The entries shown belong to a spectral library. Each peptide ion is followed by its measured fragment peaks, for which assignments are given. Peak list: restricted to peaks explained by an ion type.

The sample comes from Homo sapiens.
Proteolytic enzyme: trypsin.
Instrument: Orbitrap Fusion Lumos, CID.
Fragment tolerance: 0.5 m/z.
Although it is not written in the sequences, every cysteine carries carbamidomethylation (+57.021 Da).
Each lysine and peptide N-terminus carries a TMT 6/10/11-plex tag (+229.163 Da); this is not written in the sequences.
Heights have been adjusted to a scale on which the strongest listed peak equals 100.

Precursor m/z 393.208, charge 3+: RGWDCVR
175.10 12 y1
274.19 6 y2
372.78 100 b4(2+)
387.49 19 parent-18(3+)
434.21 47 y3
435.13 4 y3+i
452.81 32 b5(2+)
502.43 25 b6(2+)
549.28 17 y4
Estimated probability: 99%

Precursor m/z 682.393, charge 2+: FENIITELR
271.25 8 y2-17
288.25 65 y2
377.24 12 b1
501.32 7 y4-17
506.27 22 b2
631.40 11 y5
673.63 45 parent-18(2+)
705.45 9 a4
733.38 44 b4
734.34 9 b4+i
744.59 7 y6
846.46 42 b5
847.52 6 b5+i
858.48 23 y7
859.54 5 y7+i
929.60 7 b6-18
947.59 20 b6
1058.69 25 b7-18
1076.83 100 b7
1189.66 17 b8
1190.53 6 b8+i
Estimated probability: 99%

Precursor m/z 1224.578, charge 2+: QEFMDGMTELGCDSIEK
376.32 8 y1
487.26 16 b2
505.28 10 y2
634.28 14 b3
635.38 5 b3+i
705.42 50 y4
706.55 20 y4+i
765.38 12 b4
766.43 5 b4+i
820.46 6 y5
880.39 100 b5
881.50 70 b5+i
937.44 8 b6
980.48 5 y6
981.66 5 y15(2+)
1037.55 25 y7
1038.52 20 y7+i
1040.38 6 a7
1068.43 11 b7
1150.59 19 y8
1169.46 6 b8
1279.62 6 y9
1280.61 12 b9-18
1298.51 16 b9
1380.67 13 y10
1411.61 17 b10
1511.60 5 y11
1550.67 5 y12-18
1551.71 7 y12-17
1568.74 65 y12
1683.69 9 y13
1743.68 18 b13
1813.78 6 b14-17
Estimated probability: 99%

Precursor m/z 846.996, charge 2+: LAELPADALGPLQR
315.25 6 a1
343.15 13 b1
386.24 3 a2
414.20 14 b2
496.26 3 y4-17
513.23 3 y4
515.33 7 a3
543.33 56 b3
544.30 5 b3+i
553.30 5 y5-17
570.28 9 y5
628.29 7 a4
656.33 62 b4
657.34 8 b4+i
683.28 4 y6
753.62 6 b5
754.43 100 y7
755.48 14 y7+i
824.72 10 b6
838.14 16 parent-18(2+)
869.38 3 y8
939.55 72 b7
1010.61 7 b8
1011.78 2 b8+i
1037.76 100 y10
1123.69 15 b9
1150.91 31 y11
1180.70 7 b10
1181.72 2 b10+i
1279.78 13 y12
1350.67 23 y13
1351.56 8 y13+i
1390.85 2 b12
1518.72 5 b13
Estimated probability: 99%

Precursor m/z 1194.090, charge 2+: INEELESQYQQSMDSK
463.30 100 y2
464.30 26 y2+i
578.24 15 y3
586.28 30 b3
587.35 11 b3+i
687.45 20 a4
709.38 16 y4
715.37 59 b4
716.34 23 b4+i
796.34 43 y5
797.43 27 y5+i
828.47 37 b5
829.46 24 b5+i
907.44 19 y6-17
908.29 11 y6-17+i
924.46 24 y6
925.51 16 y6+i
957.53 89 b6
958.62 62 b6+i
1035.48 22 y7-17
1036.53 12 y7-17+i
1044.49 27 b7
1045.52 20 b7+i
1052.56 25 y7
1172.52 29 b8
1215.58 32 y8
1326.55 13 y9-17
1335.68 22 b9
1343.63 13 y9
1344.63 14 y9+i
1413.64 12 y10-17
1430.70 54 y10
1463.66 26 b10
1559.68 23 y11
1591.77 14 b11
1672.77 15 y12
1907.79 15 b14-17
1908.88 20 b14-17+i
1924.76 31 b14
Estimated probability: 99%